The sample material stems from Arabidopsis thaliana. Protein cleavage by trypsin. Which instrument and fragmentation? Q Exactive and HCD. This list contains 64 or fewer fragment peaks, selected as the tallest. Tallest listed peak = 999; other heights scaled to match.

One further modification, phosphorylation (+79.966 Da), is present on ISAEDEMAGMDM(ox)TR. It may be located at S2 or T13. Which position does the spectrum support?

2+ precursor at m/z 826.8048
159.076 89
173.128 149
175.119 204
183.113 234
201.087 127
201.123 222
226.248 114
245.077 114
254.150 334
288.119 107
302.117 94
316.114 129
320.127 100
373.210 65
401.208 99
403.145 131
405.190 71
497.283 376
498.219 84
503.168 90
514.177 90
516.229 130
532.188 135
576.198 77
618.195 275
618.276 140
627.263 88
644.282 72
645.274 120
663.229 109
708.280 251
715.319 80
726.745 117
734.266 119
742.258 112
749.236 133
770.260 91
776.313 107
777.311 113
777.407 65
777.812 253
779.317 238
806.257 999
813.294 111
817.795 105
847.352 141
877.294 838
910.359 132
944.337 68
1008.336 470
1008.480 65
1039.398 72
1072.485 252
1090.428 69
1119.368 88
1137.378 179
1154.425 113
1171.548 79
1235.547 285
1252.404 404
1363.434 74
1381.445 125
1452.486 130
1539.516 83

The site is T13, and the peptide is written ISAEDEMAGMDM(ox)T(ph)R. A modification at T13 accounts for y6 at 806.257, y7 at 877.294 and y8 at 1008.336, whereas one at S2 does not.

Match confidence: almost certain, 99%
Annotated peaks: {"int SA": 159.076, "a2": 173.128, "y1": 175.119, "b2-H2O": 183.113, "int AE": 201.087, "b2": 201.123, "int ED": 245.077, "b3-H2O": 254.150, "int SAE": 288.119, "int AED": 316.114, "int SAED": 403.145, "y3-H3PO4": 405.190, "b5-H2O": 498.219, "y3": 503.168, "b5": 516.229, "y4": 618.195, "b6-H2O": 627.263, "b6": 645.274, "y6-H3PO4": 708.280, "y12++": 726.745, "y6-CH4SO": 742.258, "y5": 749.236, "y13++": 770.260, "b7": 776.313, "p-H3PO4++": 777.812, "y7-H3PO4": 779.317, "y6": 806.257, "y7-CH4SO": 813.294, "p-H2O++": 817.795, "b8": 847.352, "y7": 877.294, "y8-H3PO4": 910.359, "y8-CH4SO": 944.337, "y8": 1008.336, "y9-H3PO4": 1039.398, "y9-H2O": 1119.368, "y9": 1137.378, "y10-H3PO4": 1154.425, "y10": 1252.404, "y11-H2O": 1363.434, "y11": 1381.445, "y12": 1452.486, "y13": 1539.516}